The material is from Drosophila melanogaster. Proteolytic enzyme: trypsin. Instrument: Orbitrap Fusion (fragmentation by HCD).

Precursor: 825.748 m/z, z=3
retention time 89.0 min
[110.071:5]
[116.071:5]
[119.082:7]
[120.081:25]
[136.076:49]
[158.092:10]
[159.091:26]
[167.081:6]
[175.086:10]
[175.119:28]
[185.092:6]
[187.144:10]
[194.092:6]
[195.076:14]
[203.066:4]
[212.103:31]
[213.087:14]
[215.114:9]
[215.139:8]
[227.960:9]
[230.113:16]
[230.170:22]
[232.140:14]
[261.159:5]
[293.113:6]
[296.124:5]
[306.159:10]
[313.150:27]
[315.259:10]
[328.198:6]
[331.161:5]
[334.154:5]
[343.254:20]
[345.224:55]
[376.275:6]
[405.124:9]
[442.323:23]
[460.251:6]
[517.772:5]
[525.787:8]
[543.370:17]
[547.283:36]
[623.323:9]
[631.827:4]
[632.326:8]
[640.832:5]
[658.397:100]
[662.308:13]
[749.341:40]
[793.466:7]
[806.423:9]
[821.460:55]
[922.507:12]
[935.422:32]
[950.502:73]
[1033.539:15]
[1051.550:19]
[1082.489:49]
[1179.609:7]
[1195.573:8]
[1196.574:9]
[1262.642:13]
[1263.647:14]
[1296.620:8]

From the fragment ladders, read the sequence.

The precursor is at m/z 825.748, its charge is 3+, and its neutral mass is 2474.222 Da.

The y ladder begins at 19.018 (water plus a proton) and is read from the C-terminus:
y1 175.119: +156.101 = R
y2 232.140: +57.021 = G
y3 345.224: +113.084 = L/I
y4 460.251: +115.027 = D
y5 547.283: +87.032 = S
y6 662.308: +115.025 = D
y7 749.341: +87.033 = S
y8 935.422: +186.081 = W
y9 1082.489: +147.067 = F
y10 1195.573: +113.084 = L/I
y11 1296.620: +101.047 = T
Step from the last y ion to MH+: 1178.61 = an unresolved gap

We read the b series from the N-terminus, starting from a proton (1.007):
b1 343.254: +342.247 = L/I with the terminal +229.16
b2 442.323: +99.069 = V
b3 543.370: +101.047 = T
b4 658.397: +115.027 = D
b5 821.460: +163.063 = Y
b6 950.502: +129.042 = E
b7 1051.550: +101.048 = T
b8 1179.609: +128.059 = Q

The spectrum is assigned to (tmt)-LVTDYETQTIFWSDSDLGR, calculated mass 2474.217 Da. Caveat: nothing in these steps tells L from I.

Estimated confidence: very high
Peaks accounted for:
| m/z | ion |
|---|---|
| 120.081 | immonium F |
| 136.076 | immonium Y |
| 158.092 | y1-NH3 |
| 159.091 | immonium W |
| 175.119 | y1 |
| 187.144 | TI-CO internal |
| 203.066 | SD internal |
| 212.103 | TQ-H2O internal |
| 215.114 | y2-NH3 |
| 215.139 | TI internal |
| 230.113 | TQ internal |
| 230.170 | tag ion |
| 232.140 | y2 |
| 261.159 | IF internal |
| 293.113 | YE internal |
| 306.159 | FW-CO internal |
| 313.150 | TQT-H2O internal |
| 315.259 | a1 |
| 328.198 | y3-NH3 |
| 331.161 | TQT internal |
| 334.154 | FW internal |
| 343.254 | b1 |
| 345.224 | y3 |
| 405.124 | SDSD internal |
| 442.323 | b2 |
| 460.251 | y4 |
| 543.370 | b3 |
| 547.283 | y5 |
| 658.397 | b4 |
| 662.308 | y6 |
| 749.341 | y7 |
| 793.466 | a5 |
| 821.460 | b5 |
| 922.507 | a6 |
| 935.422 | y8 |
| 950.502 | b6 |
| 1033.539 | b7-H2O |
| 1051.550 | b7 |
| 1082.489 | y9 |
| 1179.609 | b8 |
| 1195.573 | y10 |
| 1196.574 | y10 13C |
| 1262.642 | b9-H2O |
| 1263.647 | b9-H2O 13C |
| 1296.620 | y11 |